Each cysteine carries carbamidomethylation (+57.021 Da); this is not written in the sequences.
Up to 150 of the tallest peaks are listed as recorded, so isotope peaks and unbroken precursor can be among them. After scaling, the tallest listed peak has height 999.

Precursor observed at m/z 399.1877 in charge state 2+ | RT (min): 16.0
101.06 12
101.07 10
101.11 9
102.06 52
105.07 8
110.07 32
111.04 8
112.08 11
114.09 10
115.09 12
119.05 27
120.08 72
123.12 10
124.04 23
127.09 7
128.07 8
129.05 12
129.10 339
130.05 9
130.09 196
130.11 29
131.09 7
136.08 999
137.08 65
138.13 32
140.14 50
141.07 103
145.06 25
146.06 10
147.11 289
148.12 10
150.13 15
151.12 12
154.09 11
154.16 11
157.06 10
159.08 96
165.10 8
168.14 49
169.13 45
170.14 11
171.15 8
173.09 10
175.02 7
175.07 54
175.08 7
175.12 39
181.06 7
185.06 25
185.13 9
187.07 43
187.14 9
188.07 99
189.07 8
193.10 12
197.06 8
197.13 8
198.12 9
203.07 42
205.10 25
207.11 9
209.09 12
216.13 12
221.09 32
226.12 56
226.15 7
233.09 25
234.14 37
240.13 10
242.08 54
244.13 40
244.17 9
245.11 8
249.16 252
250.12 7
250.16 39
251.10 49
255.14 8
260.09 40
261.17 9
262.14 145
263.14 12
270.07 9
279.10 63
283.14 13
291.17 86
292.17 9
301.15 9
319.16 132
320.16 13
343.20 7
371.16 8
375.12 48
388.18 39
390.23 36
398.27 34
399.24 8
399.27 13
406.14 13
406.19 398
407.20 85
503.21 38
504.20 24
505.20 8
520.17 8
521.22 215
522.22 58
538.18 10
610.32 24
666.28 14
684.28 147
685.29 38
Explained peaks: 147.11 is y1 +K, 262.14 is y2 +D, 319.16 is y3 +G, 406.19 is y4 +S, 521.22 is y5 +D, 684.28 is y6 +Y, 129.10 is y1-H2O, 130.09 is y1-NH3, 244.13 is y2-H2O, 245.11 is y2-NH3, 301.15 is y3-H2O, 388.18 is y4-H2O, 503.21 is y5-H2O, 504.20 is y5-NH3, 666.28 is y6-H2O, 249.16 is a2, 145.06 is int. SG, 175.07 is int. DS-CO, 185.06 is int. DS-H2O, 203.07 is int. DS, 242.08 is int. DSG-H2O, 251.10 is int. YD-CO, 260.09 is int. DSG, 279.10 is int. YD, 375.12 is int. DSGD, 101.11 is immonium K, 136.08 is immonium Y, 130.11 is y1-H2O iso1, 131.09 is y1-NH3 iso1, 137.08 is immonium Y iso1, 148.12 is y1 iso1, 250.16 is a2 iso1, 263.14 is y2 iso1, 320.16 is y3 iso1, 407.20 is y4 iso1, 505.20 is y5-NH3 iso1, 522.22 is y5 iso1, 685.29 is y6 iso1
Potential peptides:
1) LYDSGDK 99%
Formula: C34H52N8O14
Monoisotopic mass: 796.3603 Da
Precursor mass error: +0.7 ppm
Matched intensity: 72%
Backbone bonds with an ion: 6 of 6
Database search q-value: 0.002
Protein: WW domain-containing protein (A0A7I4YXI6)
Organism: Haemonchus contortus
Order taken from the database: none

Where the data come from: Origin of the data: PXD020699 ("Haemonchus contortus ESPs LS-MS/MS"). Biological source: Haemonchus contortus. The sample: material: excretory-secretory products. The digestion used trypsin. Spectra were recorded on Q Exactive using HCD fragmentation.